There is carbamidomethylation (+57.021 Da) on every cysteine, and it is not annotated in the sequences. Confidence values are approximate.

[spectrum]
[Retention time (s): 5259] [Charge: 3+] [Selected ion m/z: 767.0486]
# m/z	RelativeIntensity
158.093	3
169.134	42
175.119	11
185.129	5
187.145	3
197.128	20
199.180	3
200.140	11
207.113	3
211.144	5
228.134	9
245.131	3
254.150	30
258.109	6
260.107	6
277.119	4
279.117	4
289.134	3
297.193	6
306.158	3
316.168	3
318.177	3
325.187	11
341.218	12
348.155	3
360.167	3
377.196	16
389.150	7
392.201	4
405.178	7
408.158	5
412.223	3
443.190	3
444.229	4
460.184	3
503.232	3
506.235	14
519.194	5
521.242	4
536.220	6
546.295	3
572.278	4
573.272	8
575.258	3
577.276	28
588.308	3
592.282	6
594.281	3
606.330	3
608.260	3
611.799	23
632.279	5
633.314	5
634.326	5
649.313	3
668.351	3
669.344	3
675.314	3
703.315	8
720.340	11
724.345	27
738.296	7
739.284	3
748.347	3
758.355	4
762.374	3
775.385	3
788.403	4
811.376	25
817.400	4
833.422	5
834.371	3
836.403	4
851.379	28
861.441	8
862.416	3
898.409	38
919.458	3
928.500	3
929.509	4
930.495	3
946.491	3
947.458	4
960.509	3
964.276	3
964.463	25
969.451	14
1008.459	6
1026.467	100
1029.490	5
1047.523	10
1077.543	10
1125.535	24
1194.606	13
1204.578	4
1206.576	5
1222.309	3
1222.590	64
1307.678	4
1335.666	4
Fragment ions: 175.119 [y1 +R]; 306.158 [y2 +M]; 377.196 [y3 +A]; 506.235 [y4 +E]; 577.276 [y5 +A]; 724.345 [y6 +F]; 811.376 [y7 +S]; 898.409 [y8 +S]; 969.451 [y9 +A]; 1026.467 [y10 +G]; 1125.535 [y11 +V]; 1222.590 [y12 +P]; 611.799 [y12²⁺]; 1335.666 [y13 +L]; 185.129 [b2 +LA]; 316.168 [b3 +M]; 444.229 [b4 +Q]; 573.272 [b5 +E]; 720.340 [b6 +F]; 851.379 [b7 +M]; 964.463 [b8 +I]; 1077.543 [b9 +L]; 158.093 [y1-NH3]; 289.134 [y2-NH3]; 360.167 [y3-NH3]; 1008.459 [y10-H2O]; 1204.578 [y12-H2O]; 919.458 [y17-H2O²⁺]; 703.315 [b6-NH3]; 169.134 [internal-PV-CO]; 197.128 [internal-PV]; 211.144 [internal-LP]; 228.134 [internal-VGA]; 245.131 [internal-MI]; 254.150 [internal-PVG]; 258.109 [internal-QE]; 260.107 [internal-MQ]; 277.119 [internal-EF]; 279.117 [internal-FM]; 325.187 [internal-PVGA]; 348.155 [internal-FAE]; 389.150 [internal-MQE]; 392.201 [internal-FMI]; 405.178 [internal-QEF]; 408.158 [internal-EFM]; 412.223 [internal-PVGAS]; 460.184 [internal-AMQE]; 521.242 [internal-EFMI]; 536.220 [internal-MQEF]
Peptide call: LAMQEFMILPVGASSFAEAMR
Assignment confidence: very strong, 99%
Elemental formula: C102H163N25O29S3
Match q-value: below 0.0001
Neutral mass: 2298.124 Da

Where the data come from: The protease used was trypsin. The fragmentation method was HCD.